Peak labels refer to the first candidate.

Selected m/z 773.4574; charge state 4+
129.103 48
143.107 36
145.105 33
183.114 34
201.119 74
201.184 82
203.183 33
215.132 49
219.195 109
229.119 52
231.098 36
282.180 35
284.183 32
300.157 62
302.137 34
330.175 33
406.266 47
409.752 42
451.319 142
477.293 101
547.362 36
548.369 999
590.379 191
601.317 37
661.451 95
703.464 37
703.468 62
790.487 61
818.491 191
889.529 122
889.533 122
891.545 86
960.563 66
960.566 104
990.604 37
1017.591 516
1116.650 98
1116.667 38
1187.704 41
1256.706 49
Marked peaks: 451.319 is y1 +K[+304.2054]; 548.369 is y2 +P; 661.451 is y3 +I; 790.487 is y4 +E; 891.545 is y5 +T; 990.604 is y6 +V; 406.266 is b1 +[+304.2054]-T; 477.293 is b2 +A; 590.379 is b3 +L; 703.464 is b4 +L; 818.491 is b5 +D; 889.529 is b6 +A; 960.566 is b7 +A; 1017.591 is b8 +G; 1116.650 is b9 +V; 1187.704 is b10 +A; 1256.706 is b11-H2O; 229.119 is int(LD); 231.098 is int(TE); 300.157 is int(LDA); 302.137 is int(TAE)
Proposed peptides: {"[+304.2054]-TALLDAAGVASLLTTAEVVVTEIPK[+304.2054]": "99%"}
Mods: an iTRAQ 8-plex tag on the N-terminus and an iTRAQ 8-plex tag on K25; Chemical formula: C125[13C]14H240N32[15N]2O43; Precursor error: -1.4 ppm; Intensity explained: 76%; Bonds covered: 16 of 24; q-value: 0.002; Taxon: Homo sapiens; Precursor neutral mass: 3089.800 Da; Stretches of unproven order: S11-V19

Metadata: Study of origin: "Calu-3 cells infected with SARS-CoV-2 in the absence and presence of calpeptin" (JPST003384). The sample derives from Homo sapiens. Recorded for this sample: strain: Calu-3; material: cells. The digesting enzyme was trypsin. The experiment used TripleTOF 5600 as its mass spectrometer.